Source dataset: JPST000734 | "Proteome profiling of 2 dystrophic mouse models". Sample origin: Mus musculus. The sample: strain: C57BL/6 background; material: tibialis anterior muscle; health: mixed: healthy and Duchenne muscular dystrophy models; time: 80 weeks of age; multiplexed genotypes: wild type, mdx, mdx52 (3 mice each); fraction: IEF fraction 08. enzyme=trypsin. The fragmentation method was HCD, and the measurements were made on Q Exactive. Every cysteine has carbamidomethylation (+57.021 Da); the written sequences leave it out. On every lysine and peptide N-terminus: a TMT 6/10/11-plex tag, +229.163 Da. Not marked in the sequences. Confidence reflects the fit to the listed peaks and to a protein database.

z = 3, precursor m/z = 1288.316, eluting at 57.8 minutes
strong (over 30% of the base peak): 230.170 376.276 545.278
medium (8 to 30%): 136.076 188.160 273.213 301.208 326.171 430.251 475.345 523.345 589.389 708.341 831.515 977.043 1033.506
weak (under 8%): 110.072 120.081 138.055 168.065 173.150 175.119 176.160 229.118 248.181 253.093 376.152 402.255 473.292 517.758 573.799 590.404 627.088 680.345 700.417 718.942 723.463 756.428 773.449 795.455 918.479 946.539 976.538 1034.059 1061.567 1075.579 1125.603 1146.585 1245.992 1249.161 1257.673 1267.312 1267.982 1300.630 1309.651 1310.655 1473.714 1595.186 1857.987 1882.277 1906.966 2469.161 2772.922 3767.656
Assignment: AEDYPIDLYYLM[Oxidation]DLSYSM[Oxidation]KDDLENVK
Est. probability: 99%
Modifications: oxidation on M12 and oxidation on M18
Calculated monoisotopic mass: 3861.9189 Da
Share of listed intensity explained: 76%
Cleavages seen: 14 of 25
From protein: Integrin beta-1 (Itgb1, P09055)
Location: 138-163
Species: Mus musculus
Precursor neutral mass: 3861.926 Da
Residues the ladder does not order: P5-I6, Y10-K19, L22-E23
Labelled peaks:
| m/z | ion |
|---|---|
| 376.276 | y1+ |
| 475.345 | y2+ |
| 589.389 | y3+ |
| 831.515 | y5+ |
| 946.539 | y6+ |
| 1061.567 | y7+ |
| 301.208 | b1+ |
| 430.251 | b2+ |
| 545.278 | b3+ |
| 708.341 | b4+ |
| 918.479 | b6+ |
| 1033.506 | b7+ |
| 1146.585 | b8+ |
| 1309.651 | b9+ |
| 700.417 | y4-H2O+ |
| 273.213 | a1+ |
| 402.255 | a2+ |
| 680.345 | a4+ |
| 229.118 | int. ID |
| 326.171 | int. PID |
| 376.152 | int. DYP |
| 473.292 | int. KD |
| 136.076 | imm. Y |
| 230.170 | cleaved tag |